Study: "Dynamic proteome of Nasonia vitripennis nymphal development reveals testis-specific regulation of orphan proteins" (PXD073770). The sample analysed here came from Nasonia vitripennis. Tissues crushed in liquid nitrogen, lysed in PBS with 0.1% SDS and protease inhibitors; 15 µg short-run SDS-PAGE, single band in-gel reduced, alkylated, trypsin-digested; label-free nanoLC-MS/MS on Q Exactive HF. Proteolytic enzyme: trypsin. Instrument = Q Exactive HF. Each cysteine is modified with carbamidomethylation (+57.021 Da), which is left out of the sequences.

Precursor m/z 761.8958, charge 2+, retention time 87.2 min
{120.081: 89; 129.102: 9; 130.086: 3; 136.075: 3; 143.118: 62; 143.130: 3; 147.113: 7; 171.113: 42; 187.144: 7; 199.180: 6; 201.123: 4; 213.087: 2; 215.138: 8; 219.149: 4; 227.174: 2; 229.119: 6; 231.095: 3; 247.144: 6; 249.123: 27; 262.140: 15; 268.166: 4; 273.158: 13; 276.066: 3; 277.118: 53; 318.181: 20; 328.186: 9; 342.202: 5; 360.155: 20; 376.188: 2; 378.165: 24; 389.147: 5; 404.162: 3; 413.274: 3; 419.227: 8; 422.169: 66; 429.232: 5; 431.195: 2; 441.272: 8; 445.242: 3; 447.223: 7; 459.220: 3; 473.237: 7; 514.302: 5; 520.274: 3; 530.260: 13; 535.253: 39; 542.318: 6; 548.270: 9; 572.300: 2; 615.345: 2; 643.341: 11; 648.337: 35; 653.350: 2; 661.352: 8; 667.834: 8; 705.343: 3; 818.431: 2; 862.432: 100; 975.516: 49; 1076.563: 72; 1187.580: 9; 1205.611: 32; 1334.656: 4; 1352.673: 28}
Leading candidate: AVFETLVDIICDK - near certain
Modifications: only the fixed ones
Molecular formula: C68H111N15O22S
Mass error: +1.4 ppm
Intensity explained: 93%
Neutral mass: 1521.777 Da
Order not fixed by the main ion series: A1-V2, V7-D8
Interpreted peaks: 862.432 -> y7 | 120.081 -> imm(F) | 1076.563 -> y9 | 422.169 -> y3 | 143.118 -> a2 | 277.118 -> FE internal | 975.516 -> y8 | 171.113 -> b2 | 535.253 -> y4 | 648.337 -> y5 | 1205.611 -> y10 | 1352.673 -> y11 | 249.123 -> FE-CO internal | 378.165 -> FET internal | 360.155 -> FET-H2O internal | 318.181 -> b3 | 262.140 -> y2 | 530.260 -> b5-H2O | 643.341 -> b6-H2O | 328.186 -> LVD internal | 548.270 -> b5 | 129.102 -> y1-H2O | 215.138 -> TL internal | 441.272 -> LVDI internal | 419.227 -> a4 | 661.352 -> b6 | 667.834 -> y11-H2O++ | 447.223 -> b4 | 187.144 -> TL-CO internal | 147.113 -> y1 | 199.180 -> II-CO internal | 229.119 -> DI internal | 247.144 -> VF internal | 389.147 -> ICD internal | 429.232 -> TLVD internal | 342.202 -> DII internal | 1334.656 -> y11-H2O | 201.123 -> DI-CO internal | 219.149 -> VF-CO internal | 404.162 -> y3-H2O | 276.066 -> CD internal | 231.095 -> ET internal | 130.086 -> y1-NH3 | 520.274 -> a5 | 213.087 -> ET-H2O internal | 227.174 -> II internal | 376.188 -> VFE internal